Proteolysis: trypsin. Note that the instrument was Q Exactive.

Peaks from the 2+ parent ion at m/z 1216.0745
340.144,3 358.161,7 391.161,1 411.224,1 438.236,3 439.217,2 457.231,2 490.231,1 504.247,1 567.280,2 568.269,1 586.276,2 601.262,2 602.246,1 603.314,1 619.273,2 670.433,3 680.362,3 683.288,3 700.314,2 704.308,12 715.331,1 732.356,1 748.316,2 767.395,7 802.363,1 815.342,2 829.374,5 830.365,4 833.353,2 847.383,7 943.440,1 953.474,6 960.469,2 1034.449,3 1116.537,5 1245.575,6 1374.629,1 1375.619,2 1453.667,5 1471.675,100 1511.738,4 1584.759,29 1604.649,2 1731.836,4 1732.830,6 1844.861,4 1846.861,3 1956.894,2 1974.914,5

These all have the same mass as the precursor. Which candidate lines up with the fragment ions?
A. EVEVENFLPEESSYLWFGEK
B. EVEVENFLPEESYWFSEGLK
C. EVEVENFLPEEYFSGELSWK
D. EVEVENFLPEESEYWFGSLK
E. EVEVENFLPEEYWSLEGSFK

E, peptide EVEVENFLPEEYWSLEGSFK.

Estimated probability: 99%
Peak assignments:
358.16  b3
391.16  internal-ENF
438.24  y4
439.22  b4-H2O
457.23  b4
490.23  internal-VENF
504.25  internal-ENFL
567.28  y5
586.28  b5
680.36  y6
683.29  b6-NH3
700.31  b6
767.40  y7
829.37  b7-H2O
830.37  b7-NH3
847.38  b7
943.44  b8-NH3
953.47  y8
960.47  b8
1116.54  y9
1245.58  y10
1374.63  y11
1453.67  y12-H2O
1471.68  y12
1584.76  y13
1731.84  y14
1732.83  y14 13C
1846.86  b15-H2O
1956.89  y16-H2O
1974.91  y16